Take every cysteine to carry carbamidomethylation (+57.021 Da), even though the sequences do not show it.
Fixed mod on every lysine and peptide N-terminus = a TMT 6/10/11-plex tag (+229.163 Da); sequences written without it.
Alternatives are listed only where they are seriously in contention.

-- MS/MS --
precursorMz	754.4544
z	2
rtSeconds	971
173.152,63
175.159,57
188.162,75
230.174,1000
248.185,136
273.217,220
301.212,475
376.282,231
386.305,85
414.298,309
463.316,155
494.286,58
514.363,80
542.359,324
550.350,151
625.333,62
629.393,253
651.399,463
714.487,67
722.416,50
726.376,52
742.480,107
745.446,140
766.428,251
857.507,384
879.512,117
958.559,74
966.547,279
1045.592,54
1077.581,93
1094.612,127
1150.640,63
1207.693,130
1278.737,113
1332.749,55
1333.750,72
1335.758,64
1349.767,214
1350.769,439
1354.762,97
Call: ALQSIDTSSK
Match probability: 99%
PTMs: only the fixed ones
Molecular formula: C59[13C]8H116N14[15N]2O22
Error: +18.8 ppm
Intensity explained: 77%
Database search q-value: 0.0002
Neutral mass: 1506.894 Da
Order not fixed by the main ion series: none
Annotation:
intact tag 230.174
a1 273.217
b1 301.212
y1 376.282
a2 386.305
b2 414.298
y2 463.316
a3 514.363
b3 542.359
y3 550.350
b4 629.393
y4 651.399
a5 714.487
b5 742.480
precursor-H2O++ 745.446
y5 766.428
b6 857.507
y6 879.512
b7 958.559
y7 966.547
b8 1045.592
y8-NH3 1077.581
y8 1094.612
y9 1207.693

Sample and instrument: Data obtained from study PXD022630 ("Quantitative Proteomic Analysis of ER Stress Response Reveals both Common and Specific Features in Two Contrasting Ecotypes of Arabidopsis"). The sample analysed here came from Arabidopsis thaliana. Experimental condition: material: whole seedlings. The protein sample was treated with trypsin for digestion. The instrument was Q Exactive, and the fragmentation method was HCD.